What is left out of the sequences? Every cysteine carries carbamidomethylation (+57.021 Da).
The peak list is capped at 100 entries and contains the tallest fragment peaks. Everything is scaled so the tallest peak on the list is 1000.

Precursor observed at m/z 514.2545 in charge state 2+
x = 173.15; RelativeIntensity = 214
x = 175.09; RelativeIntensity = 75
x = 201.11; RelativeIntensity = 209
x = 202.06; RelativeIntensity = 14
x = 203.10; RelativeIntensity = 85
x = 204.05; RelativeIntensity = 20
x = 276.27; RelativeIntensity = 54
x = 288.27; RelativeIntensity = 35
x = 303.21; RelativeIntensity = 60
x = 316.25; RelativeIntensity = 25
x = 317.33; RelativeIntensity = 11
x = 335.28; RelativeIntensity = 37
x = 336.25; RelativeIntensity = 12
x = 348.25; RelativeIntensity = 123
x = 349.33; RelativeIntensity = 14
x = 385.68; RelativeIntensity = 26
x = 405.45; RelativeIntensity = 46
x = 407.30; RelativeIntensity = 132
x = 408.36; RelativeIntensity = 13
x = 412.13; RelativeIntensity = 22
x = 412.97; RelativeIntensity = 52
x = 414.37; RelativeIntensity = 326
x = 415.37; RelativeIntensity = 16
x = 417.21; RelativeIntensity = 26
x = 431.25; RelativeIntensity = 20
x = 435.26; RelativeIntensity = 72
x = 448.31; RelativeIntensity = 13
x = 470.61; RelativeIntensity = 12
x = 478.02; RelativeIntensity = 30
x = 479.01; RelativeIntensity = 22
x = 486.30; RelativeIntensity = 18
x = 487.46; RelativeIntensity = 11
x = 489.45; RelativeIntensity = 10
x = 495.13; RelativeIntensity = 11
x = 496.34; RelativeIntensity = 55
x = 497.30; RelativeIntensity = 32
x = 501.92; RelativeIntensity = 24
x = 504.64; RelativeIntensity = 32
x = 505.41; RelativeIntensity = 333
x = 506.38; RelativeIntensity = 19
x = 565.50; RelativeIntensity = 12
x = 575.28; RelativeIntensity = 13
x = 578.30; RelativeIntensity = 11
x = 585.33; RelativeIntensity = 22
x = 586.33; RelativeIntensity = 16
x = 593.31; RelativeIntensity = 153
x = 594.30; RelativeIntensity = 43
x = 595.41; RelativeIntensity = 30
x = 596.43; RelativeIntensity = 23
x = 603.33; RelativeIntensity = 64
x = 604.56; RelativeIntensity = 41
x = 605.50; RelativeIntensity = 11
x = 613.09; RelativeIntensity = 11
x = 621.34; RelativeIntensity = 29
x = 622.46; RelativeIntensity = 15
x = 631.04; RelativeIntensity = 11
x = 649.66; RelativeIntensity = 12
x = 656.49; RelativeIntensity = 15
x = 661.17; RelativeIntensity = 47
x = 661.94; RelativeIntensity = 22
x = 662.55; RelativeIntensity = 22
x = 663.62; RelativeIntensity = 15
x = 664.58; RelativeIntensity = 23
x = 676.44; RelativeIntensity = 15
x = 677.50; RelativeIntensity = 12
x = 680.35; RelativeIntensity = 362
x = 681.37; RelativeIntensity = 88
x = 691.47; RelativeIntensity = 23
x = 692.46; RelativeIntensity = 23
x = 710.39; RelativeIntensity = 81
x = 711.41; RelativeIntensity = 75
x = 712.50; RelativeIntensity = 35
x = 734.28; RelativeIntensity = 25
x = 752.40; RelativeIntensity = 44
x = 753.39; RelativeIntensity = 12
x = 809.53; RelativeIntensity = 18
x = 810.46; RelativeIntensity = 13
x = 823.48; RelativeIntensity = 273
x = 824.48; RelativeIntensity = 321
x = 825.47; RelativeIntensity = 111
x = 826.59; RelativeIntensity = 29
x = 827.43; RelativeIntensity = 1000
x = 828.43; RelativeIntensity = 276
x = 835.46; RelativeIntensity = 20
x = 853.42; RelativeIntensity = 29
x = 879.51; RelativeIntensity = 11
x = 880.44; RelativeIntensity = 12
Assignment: SLFSWMTR
Est. probability: 99%
Not ruled out: n/a
Intensity explained: 63%; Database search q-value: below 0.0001
Assignments:
173.15 a2
175.09 y1
201.11 b2
276.27 y2
348.25 b3
407.30 y3
408.36 y3+i
414.37 y6^2
417.21 b4-H2O
435.26 b4
505.41 precursor-H2O^2
593.31 y4
594.30 y4+i
603.33 b5-H2O
621.34 b5
622.46 b5+i
680.35 y5
681.37 y5+i
734.28 b6-H2O
752.40 b6
753.39 b6+i
827.43 y6
828.43 y6+i
835.46 b7-H2O
853.42 b7

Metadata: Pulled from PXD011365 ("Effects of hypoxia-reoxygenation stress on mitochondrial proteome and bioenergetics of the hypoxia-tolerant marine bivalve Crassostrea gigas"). The analysed material came from Magallana gigas. Sample conditions: material: gill mitochondria; extract: phosphoprotein-enriched mitochondrial proteins. Cleavage enzyme: trypsin. MS2 resolution: low (0.5 m/z tolerance).